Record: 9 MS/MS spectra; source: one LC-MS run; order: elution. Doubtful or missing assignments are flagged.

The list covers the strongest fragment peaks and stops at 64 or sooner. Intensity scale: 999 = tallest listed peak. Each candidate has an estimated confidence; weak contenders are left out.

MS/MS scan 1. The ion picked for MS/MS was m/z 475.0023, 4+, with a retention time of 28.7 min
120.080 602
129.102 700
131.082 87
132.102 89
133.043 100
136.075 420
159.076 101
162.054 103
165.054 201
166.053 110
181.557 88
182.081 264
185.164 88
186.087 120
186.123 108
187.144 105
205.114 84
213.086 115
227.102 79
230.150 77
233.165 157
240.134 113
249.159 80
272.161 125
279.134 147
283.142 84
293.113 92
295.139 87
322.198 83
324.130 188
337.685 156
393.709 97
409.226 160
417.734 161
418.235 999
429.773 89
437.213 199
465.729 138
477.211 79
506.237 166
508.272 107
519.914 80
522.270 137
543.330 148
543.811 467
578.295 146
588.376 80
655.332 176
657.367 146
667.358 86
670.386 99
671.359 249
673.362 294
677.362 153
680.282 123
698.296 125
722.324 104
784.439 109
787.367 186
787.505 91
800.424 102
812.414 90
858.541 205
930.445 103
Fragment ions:
543.811 y9 2+
324.130 b3
437.213 b4
698.296 b6
129.102 y1-H2O
680.282 b6-H2O
133.043 immonium C(cam)
Candidate sequences:
1. HADIC[Carbamidomethyl]TLPDTEKQIKK (leaning, 80%)

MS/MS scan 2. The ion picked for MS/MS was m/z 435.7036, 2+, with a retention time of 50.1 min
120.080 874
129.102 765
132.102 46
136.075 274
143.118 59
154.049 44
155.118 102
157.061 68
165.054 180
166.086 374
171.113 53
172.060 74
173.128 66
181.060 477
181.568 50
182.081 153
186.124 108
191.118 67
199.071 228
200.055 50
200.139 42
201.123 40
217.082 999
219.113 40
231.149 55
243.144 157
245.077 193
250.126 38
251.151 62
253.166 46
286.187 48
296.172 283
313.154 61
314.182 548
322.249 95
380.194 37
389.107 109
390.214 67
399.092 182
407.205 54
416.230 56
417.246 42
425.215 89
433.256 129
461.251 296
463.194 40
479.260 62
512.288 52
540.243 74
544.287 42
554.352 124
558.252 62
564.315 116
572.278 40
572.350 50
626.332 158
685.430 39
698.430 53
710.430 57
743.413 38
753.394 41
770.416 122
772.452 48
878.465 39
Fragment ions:
166.086 y1
313.154 y2
512.288 y4
626.332 y6
245.077 b2
558.252 b6
540.243 b6-H2O
217.082 a2
243.144 int. GGK
314.182 int. GGKA
120.080 immonium F
Candidate sequences:
1. DEGGKAFF (tentative, 60%)

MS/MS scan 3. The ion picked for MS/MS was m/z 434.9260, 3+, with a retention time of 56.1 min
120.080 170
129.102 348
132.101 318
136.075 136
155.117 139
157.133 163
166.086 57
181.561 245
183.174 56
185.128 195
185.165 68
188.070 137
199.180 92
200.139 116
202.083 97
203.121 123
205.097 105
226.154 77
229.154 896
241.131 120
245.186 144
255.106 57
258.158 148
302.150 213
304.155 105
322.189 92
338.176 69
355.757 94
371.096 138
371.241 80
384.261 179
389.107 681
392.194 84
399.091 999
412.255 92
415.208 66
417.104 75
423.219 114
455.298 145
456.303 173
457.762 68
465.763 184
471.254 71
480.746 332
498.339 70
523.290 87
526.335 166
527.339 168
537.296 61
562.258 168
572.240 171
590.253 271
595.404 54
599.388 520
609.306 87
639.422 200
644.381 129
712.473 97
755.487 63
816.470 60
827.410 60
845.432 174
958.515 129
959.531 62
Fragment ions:
132.101 y1
245.186 y2
129.102 b2 2+
845.432 b7
423.219 b7 2+
958.515 b8
Candidate sequences:
1. KKC[Carbamidomethyl]VQSNIVLL isolated at M+1 (fairly confident, 85%)
Molecular formula: C57H104N16O16S | Monoisotopic mass: 1300.7537 Da | Explained intensity: 11% | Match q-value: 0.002 | From protein: Glutaminase kidney isoform, mitochondrial (GLS, O94925) | Species: Homo sapiens

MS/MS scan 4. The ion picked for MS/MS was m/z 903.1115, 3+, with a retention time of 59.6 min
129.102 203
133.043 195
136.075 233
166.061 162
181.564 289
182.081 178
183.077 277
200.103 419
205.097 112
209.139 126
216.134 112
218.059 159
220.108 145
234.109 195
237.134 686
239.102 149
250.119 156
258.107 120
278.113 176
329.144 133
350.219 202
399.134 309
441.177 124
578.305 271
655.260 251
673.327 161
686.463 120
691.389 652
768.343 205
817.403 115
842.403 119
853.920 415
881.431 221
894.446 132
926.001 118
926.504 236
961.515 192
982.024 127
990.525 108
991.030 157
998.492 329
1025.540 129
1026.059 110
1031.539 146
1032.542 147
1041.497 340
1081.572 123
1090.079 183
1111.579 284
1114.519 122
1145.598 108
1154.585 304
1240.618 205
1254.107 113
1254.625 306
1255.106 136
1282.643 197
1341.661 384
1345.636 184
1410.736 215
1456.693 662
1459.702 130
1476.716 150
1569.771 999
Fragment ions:
182.081 y1
239.102 y2
399.134 y3
1254.107 y22 2+
200.103 b2
329.144 b3
1041.497 b10
1154.585 b11
1282.643 b12
1410.736 b13
961.515 b18 2+
1025.540 b19 2+
1090.079 b20 2+
183.077 b2-NH3
1081.572 b20-NH3 2+
1145.598 b21-H2O 2+
1254.625 b23-NH3 2+
133.043 immonium C(cam)
136.075 immonium Y
Candidate sequences:
1. AQEAEAARVDLQKKAQALQEEC[Carbamidomethyl]GY isolated at M+1 (confident, 99%)
Molecular formula: C113H184N34O41S | Monoisotopic mass: 2705.3079 Da | Explained intensity: 28% | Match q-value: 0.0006 | From protein: Neurofilament heavy polypeptide (NEFH, P12036) | Species: Homo sapiens

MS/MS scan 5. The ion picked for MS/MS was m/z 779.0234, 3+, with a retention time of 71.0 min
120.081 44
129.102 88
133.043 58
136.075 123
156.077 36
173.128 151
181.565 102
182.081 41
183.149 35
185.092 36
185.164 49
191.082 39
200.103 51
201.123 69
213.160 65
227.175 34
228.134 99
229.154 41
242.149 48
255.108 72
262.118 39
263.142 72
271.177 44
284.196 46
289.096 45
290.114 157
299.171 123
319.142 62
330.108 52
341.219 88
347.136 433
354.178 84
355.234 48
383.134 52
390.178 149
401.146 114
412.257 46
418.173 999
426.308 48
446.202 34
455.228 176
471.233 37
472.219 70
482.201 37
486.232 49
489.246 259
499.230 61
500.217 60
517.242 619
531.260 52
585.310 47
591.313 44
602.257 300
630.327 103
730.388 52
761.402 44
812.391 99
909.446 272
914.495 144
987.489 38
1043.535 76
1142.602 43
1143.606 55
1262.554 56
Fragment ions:
182.081 y1
319.142 y2
602.257 y5
812.391 y7
909.446 y8
455.228 y8 2+
201.123 b2
730.388 b6
987.489 b8
1262.554 b10
173.128 a2
591.313 int. PPLPGE
133.043 immonium C(cam)
136.075 immonium Y
Candidate sequences:
1. SLC[Carbamidomethyl]QKIEQC[Carbamidomethyl]DYPPLPGEHY isolated at M+1 (confident, 99%)
Molecular formula: C102H152N26O33S2 | Monoisotopic mass: 2333.0457 Da | Explained intensity: 23% | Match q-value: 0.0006 | From protein: Serine/threonine-protein kinase Nek6 (NEK6, Q9HC98) | Species: Homo sapiens

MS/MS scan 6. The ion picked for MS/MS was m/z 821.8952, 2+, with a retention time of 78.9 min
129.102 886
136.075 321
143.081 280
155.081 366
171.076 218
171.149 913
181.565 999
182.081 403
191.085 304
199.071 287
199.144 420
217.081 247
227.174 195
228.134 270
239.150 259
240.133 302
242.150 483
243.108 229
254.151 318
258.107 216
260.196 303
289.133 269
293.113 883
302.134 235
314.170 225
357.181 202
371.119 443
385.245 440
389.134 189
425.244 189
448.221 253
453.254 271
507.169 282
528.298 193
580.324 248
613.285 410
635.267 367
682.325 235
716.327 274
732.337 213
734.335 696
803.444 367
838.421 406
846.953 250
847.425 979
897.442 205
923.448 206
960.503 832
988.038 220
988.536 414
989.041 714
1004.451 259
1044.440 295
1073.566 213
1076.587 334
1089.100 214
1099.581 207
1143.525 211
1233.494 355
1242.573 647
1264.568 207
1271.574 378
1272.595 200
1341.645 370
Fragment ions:
182.081 y1
507.169 b4
635.267 b5
734.335 b6
847.425 b7
960.503 b8
293.113 y2-H2O
716.327 b6-H2O
528.298 b9-H2O 2+
191.085 a2
389.134 int. DGSE
136.075 immonium Y
Candidate sequences:
1. SMQC[Carbamidomethyl]KVILLDGSEY (confident, 99%)
Molecular formula: C70H115N17O24S2 | Monoisotopic mass: 1641.7742 Da | Explained intensity: 25% | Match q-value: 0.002 | From protein: Band 4.1-like protein 3 (EPB41L3, Q9Y2J2) | Species: Homo sapiens

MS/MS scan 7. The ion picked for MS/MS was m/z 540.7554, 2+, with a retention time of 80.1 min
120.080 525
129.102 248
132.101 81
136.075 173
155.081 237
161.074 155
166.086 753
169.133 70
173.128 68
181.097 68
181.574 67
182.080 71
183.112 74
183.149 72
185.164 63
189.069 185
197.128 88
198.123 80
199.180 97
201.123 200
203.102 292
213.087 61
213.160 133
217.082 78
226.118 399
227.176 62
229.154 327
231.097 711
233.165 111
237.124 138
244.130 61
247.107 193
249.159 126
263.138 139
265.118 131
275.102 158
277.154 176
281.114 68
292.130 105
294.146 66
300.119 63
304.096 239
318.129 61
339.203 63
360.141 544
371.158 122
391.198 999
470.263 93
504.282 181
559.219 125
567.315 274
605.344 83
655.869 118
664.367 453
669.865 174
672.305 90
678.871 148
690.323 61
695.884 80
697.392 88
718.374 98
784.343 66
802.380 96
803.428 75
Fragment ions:
166.086 y1
237.124 y2
294.146 y3
391.198 y4
504.282 y5
189.069 b2
559.219 b6-H2O
672.305 b7-H2O
161.074 a2
226.118 int. PGA
300.119 int. SET-H2O
318.129 int. SET
339.203 int. ALPG
120.080 immonium F
Candidate sequences:
1. GMSETALPGAF (confident, 98%)
Molecular formula: C47H73N11O16S | Monoisotopic mass: 1079.4957 Da | Explained intensity: 34% | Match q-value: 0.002 | From protein: Myosin-9 (MYH9, P35579) | Species: Homo sapiens

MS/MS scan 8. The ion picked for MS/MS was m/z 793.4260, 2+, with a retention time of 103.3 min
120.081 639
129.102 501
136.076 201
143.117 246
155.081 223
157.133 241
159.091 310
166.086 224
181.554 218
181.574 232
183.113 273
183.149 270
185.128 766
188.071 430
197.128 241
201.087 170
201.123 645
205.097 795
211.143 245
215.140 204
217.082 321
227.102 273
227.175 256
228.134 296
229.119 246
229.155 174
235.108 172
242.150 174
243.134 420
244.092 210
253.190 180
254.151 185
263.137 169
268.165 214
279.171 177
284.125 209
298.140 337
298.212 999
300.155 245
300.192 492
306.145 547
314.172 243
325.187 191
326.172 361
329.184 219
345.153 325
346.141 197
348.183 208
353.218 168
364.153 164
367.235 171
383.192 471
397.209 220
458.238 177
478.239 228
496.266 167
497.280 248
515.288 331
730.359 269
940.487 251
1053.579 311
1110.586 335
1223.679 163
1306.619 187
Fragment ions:
205.097 y1
306.145 y2
228.134 b2
730.359 b7
940.487 b9
1053.579 b10
1110.586 b11
1223.679 b12
345.153 y3-H2O
458.238 y4-H2O
159.091 immonium W
Candidate sequences:
1. LNN[Deamidated]GAKMPILGLGTW (leaning, 75%)
2. LN[Deamidated]NGAKMPILGLGTW (doubtful, 15%)
From protein: Aldo-keto reductase family 1 member B1 (AKR1B1, P15121) | Species: Homo sapiens

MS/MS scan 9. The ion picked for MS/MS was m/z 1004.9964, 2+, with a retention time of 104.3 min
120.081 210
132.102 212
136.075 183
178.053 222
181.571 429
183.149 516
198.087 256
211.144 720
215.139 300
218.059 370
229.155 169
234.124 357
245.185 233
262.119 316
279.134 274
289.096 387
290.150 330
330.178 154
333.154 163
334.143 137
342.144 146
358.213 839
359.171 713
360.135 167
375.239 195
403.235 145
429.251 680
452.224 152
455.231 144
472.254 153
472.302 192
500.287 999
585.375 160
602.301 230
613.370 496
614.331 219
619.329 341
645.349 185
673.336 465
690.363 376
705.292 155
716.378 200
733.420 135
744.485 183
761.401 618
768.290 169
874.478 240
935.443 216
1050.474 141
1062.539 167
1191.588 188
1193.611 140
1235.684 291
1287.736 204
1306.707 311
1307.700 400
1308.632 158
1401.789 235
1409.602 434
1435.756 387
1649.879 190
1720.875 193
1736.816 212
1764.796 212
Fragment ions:
132.102 y1
245.185 y2
1235.684 y11
1306.707 y12
1435.756 y13
1649.879 y15
1720.875 y16
218.059 b2
289.096 b3
360.135 b4
1409.602 b14
1764.796 b17
1736.816 a17
1307.700 y12 M+1
Candidate sequences:
1. GC[Carbamidomethyl]AADVEAVQTGLDLLEIL with a sodium ion in place of a proton (+21.982 Da); the site is not settled (fairly confident, 90%)
From protein: 2',3'-cyclic-nucleotide 3'-phosphodiesterase (CNP, P09543) | Species: Homo sapiens

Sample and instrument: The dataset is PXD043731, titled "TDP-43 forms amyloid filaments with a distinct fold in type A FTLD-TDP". Derived from Homo sapiens. The study determines cryo-EM structures of assembled TDP-43 filaments from prefrontal cortex of individuals with type A FTLD-TDP. Mass spectrometry of the sarkosyl-insoluble, pronase-treated filament fraction was used to identify post-translational modifications of assembled TDP-43. The two runs are STAGE-tip fractions of chymotryptic digests; there is no control group. Protein cleavage by chymotrypsin. How were the spectra acquired? On Orbitrap Eclipse, using HCD.